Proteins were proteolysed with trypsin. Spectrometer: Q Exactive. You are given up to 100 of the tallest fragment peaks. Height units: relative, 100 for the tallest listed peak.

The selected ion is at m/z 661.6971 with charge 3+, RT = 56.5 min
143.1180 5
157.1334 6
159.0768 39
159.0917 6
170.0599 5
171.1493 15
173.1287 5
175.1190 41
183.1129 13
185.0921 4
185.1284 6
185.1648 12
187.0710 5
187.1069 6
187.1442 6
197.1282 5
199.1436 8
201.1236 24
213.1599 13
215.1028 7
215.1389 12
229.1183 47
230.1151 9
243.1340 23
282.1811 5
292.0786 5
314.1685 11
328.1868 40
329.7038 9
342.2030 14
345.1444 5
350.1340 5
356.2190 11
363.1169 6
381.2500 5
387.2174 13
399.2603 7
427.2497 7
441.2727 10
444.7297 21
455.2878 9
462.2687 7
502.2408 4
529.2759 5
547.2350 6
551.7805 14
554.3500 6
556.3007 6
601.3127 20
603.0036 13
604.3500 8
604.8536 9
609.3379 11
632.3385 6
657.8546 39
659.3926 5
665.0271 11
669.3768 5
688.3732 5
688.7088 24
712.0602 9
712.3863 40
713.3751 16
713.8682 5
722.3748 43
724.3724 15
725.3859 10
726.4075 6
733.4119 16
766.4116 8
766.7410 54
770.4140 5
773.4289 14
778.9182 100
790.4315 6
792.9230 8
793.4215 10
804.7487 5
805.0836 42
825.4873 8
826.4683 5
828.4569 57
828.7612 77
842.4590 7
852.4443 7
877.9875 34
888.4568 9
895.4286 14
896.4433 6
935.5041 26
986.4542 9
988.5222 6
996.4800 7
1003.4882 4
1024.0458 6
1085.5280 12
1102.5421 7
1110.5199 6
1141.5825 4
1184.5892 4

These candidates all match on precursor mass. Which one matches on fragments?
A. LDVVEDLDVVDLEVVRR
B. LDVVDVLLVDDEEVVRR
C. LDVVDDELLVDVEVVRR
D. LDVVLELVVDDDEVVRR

Selected: D, LDVVLELVVDDDEVVRR.

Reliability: 0.99
Assigned peaks: y1 175.12; y5^2+ 329.70; y6 773.43; y6^2+ 387.22; y7 888.46; y7^2+ 444.73; y8 1003.49; y8^2+ 502.24; y9 1102.54; y9^2+ 551.78; y10^2+ 601.31; y11^2+ 657.85; y12^2+ 722.37; y13^2+ 778.92; y14^2+ 828.46; y15^2+ 877.99; y16^2+ 935.50; b2 229.12; b3 328.19; b4 427.25; b6 669.38; y8-NH3 986.45; y9-NH3 1085.53; y10-NH3 1184.59; y12-H2O^2+ 713.38; y12-NH3^2+ 713.87; y13-NH3^2+ 770.41; a2 201.12; a4 399.26; int(VV-CO) 171.15; int(VL-CO) 185.16; int(DV-CO) 187.11; int(VV) 199.14; int(VL) 213.16; int(DV) 215.10; int(LE-CO) 215.14; int(LE) 243.13; int(DVV) 314.17; int(VLE) 342.20; int(LEL) 356.22; int(VVLE) 441.27; int(VLEL) 455.29
Probable second peptide in the scan: MC[Carbamidomethyl]AIALLTNTGNDFTVSR, charge 3, m/z 661.99; its peaks: b2 292.08; b3 363.12; y4 462.27; b5 547.24; y5 609.34; y8 895.43; y9 996.48; y10 1110.52